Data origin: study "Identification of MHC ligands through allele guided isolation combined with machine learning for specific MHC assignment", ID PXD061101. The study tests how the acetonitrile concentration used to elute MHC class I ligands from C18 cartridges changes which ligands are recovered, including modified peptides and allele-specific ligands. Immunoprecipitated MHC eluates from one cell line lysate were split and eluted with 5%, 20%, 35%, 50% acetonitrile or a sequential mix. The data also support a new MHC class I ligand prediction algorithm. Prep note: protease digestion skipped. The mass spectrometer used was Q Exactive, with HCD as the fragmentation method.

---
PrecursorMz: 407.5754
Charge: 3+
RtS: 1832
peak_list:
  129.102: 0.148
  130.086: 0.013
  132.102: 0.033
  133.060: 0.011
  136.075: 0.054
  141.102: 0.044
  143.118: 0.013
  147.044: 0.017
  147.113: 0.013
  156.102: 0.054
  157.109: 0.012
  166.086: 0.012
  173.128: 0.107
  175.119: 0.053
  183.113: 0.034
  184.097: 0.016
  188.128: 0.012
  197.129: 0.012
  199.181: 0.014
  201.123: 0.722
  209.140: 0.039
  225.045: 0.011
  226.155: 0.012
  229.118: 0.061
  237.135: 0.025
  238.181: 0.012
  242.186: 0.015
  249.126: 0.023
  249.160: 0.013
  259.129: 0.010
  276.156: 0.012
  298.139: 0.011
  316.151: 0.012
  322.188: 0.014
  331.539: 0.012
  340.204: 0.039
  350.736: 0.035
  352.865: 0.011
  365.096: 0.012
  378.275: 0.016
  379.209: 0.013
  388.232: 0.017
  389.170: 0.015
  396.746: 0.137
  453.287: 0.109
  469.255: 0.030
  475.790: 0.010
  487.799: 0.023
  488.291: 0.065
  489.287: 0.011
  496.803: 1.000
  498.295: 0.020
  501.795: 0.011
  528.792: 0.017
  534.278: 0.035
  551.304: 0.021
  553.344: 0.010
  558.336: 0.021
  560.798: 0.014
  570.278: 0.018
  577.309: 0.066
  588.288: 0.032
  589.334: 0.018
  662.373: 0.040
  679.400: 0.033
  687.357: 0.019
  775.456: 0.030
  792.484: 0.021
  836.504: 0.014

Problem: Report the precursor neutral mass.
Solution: 1219.704 Da, found by subtracting 1.00728 from the m/z and multiplying the difference by 3.

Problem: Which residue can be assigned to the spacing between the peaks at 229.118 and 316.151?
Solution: Delta = 87.033; match: serine (S) (residue mass 87.032).

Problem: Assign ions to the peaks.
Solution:
136.075  imm(Y)
157.109  y1-18
175.119  y1
201.123  a2
229.118  b2
242.186  internal IK
276.156  y4^2+
298.139  b3-18
316.151  b3
331.539  y8^3+
340.204  y5^2+
388.232  y6-17^2+
396.746  y6^2+
453.287  y7^2+
487.799  y8-18^2+
488.291  y8-17^2+
496.803  y8^2+
534.278  y4-17
551.304  y4
553.344  y9^2+
662.373  y5-17
679.400  y5
775.456  y6-17
792.484  y6

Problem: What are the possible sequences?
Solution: DISIIKGRYR
ID confidence: 99%